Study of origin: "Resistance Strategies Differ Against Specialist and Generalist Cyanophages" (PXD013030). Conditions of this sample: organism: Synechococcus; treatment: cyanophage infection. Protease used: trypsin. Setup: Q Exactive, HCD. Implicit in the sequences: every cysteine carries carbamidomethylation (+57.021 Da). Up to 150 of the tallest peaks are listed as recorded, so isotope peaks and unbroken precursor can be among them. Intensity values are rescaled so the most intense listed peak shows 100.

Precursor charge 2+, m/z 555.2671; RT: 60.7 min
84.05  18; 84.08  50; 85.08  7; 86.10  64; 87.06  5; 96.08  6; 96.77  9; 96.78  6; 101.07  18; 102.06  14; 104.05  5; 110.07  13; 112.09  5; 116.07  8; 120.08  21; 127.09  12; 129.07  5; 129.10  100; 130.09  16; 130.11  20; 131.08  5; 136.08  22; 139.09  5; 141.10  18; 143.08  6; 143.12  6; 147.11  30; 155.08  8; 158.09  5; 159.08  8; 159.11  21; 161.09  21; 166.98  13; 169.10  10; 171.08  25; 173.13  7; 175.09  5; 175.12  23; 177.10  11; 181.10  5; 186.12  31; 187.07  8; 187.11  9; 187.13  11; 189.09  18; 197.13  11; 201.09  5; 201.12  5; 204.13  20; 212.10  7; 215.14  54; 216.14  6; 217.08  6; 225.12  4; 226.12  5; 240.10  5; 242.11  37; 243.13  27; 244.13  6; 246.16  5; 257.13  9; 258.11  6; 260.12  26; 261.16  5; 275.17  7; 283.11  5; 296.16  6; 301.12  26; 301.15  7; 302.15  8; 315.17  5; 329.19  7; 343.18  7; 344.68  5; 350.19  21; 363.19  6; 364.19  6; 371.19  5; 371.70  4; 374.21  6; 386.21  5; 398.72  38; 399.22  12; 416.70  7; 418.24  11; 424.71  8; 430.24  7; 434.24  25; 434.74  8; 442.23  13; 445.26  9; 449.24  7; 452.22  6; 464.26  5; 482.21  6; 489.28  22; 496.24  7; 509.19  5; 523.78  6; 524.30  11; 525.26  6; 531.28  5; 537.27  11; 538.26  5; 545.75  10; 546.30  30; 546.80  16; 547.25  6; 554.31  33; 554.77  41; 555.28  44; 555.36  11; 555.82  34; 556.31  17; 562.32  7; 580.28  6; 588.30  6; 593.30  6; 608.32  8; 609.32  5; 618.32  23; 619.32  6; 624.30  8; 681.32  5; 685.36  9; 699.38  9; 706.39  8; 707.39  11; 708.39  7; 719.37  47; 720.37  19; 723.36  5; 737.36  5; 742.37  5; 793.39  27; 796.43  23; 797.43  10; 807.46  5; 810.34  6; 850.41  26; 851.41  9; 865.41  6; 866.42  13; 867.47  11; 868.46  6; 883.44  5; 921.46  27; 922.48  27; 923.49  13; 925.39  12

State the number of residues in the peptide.
11 residues long.

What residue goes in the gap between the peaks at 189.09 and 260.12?
A difference of 71.03 is observed; it matches alanine (A), residue mass 71.04.

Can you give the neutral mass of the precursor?
Subtract 1.00728 from the m/z and multiply the result by 2: 1108.520 Da.

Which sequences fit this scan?
TSAMTEAAATR [almost certain, 99%]

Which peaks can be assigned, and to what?
175.12: y1
418.24: y4
489.28: y5
618.32: y6
719.37: y7
850.41: y8
189.09: b2
260.12: b3
158.09: y1-NH3
329.19: y3-H2O
301.15: y6-NH3^2
416.70: y8-H2O^2
452.22: y9-H2O^2
171.08: b2-H2O
242.11: b3-H2O
161.09: a2
315.17: int. AAAT
84.05: Imm-E-H2O
102.06: Imm-E
104.05: Imm-M
112.09: Imm-R-NH3
619.32: y6 iso1
720.37: y7 iso1
851.41: y8 iso1

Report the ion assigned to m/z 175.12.
That's y1 at m/z 175.12, in other words the last residue (R), charge 1+.

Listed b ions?
b2 and b3.